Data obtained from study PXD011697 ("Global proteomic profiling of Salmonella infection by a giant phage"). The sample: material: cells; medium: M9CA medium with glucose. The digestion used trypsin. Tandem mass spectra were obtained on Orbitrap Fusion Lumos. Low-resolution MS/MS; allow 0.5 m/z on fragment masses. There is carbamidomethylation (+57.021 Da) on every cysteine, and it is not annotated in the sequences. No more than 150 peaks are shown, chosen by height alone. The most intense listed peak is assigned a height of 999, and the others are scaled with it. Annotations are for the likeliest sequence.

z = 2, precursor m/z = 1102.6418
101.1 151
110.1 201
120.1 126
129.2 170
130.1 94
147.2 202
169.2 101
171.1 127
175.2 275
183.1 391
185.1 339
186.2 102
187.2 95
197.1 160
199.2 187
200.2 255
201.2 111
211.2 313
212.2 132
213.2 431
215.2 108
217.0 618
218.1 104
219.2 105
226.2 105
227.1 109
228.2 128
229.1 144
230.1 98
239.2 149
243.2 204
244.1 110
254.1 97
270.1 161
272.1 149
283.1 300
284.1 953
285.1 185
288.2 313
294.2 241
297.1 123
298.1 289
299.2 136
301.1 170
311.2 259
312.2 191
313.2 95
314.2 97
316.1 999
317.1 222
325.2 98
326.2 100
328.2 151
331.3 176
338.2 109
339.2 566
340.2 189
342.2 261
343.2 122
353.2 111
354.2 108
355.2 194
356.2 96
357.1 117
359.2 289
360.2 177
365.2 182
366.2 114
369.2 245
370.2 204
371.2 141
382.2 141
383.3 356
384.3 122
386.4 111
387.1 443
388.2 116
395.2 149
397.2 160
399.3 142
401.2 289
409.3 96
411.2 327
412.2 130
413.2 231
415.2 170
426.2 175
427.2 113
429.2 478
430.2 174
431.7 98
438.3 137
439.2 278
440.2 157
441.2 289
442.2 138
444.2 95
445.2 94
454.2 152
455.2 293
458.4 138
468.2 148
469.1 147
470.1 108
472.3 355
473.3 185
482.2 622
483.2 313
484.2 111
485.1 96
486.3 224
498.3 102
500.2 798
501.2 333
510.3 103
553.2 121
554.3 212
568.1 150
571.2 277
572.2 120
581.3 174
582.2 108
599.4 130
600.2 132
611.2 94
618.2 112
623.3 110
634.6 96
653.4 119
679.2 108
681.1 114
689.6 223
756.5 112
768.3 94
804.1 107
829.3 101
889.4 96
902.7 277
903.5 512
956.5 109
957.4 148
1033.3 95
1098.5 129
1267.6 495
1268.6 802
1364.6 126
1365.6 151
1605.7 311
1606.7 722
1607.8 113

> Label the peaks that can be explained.
- y1 +R, 175.2
- y3 +LA, 359.2
- y4 +I, 472.3
- y8, 956.5
- y11 +PTL, 1267.6
- y14 +PLQ, 1605.7
- b2 +SE, 217.0
- b3 +V, 316.1
- b4 +L, 429.2
- b5 +A, 500.2
- b6 +V, 599.4
- y2-NH3, 229.1
- y3-NH3, 342.2
- y5-NH3, 554.3
- b3-H2O, 298.1
- b4-H2O, 411.2
- b5-H2O, 482.2
- b6-H2O, 581.3
- a3, 288.2
- a4, 401.2
- y5 or a6, 571.2
- b4 M+1, 430.2
- b5 M+1, 501.2

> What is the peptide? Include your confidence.
1. SEVLAVPLQPTLQQEVILAR (prob. 99%)

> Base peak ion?
What appears at m/z 316.1 is b3, namely the first 3 residues (SEV), charge 1+.

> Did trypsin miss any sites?
No.

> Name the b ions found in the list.
b2, b3, b4, b5 and b6.

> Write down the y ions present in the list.
y1, y3, y4, y8, y11 and y14.